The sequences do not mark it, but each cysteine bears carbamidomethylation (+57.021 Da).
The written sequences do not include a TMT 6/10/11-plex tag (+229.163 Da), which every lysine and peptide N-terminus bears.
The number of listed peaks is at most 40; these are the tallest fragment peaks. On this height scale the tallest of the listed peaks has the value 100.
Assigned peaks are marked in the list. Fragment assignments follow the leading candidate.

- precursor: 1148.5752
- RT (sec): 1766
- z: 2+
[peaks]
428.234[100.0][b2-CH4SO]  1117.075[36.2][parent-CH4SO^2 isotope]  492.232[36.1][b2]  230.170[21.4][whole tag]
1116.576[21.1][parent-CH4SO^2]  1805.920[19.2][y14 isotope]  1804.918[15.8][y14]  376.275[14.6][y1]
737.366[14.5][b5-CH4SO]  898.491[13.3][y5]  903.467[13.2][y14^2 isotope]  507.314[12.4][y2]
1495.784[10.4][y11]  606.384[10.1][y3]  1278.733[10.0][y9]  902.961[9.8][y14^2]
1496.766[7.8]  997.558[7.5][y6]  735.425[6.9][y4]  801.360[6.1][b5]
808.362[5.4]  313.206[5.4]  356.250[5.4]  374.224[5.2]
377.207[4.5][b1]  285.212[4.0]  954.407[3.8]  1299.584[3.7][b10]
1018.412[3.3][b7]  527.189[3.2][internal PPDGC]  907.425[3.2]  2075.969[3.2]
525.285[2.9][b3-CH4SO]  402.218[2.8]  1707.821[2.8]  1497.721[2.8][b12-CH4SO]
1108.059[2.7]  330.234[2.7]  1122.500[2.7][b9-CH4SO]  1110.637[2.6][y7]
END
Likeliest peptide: M[+15.9949]DPPDGCPAIVYEVMK (prob. 0.99)
Modifications: oxidation on M1 | Precursor mass error: +0.2 ppm | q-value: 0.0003 | From protein: Tyrosine-protein kinase CSK (CSK, P41239) | Taxon: Gallus gallus | Residues the ladder does not order: P3-D5, G6-C7, P8-A9

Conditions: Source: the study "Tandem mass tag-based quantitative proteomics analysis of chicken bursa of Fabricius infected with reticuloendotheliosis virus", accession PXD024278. Sample origin: Gallus gallus. Conditions of this sample: strain: specific-pathogen-free chicken; material: bursa of Fabricius; fraction: 8. Proteins were digested with trypsin. The fragmentation method was HCD, and the measurements were made on Q Exactive Plus.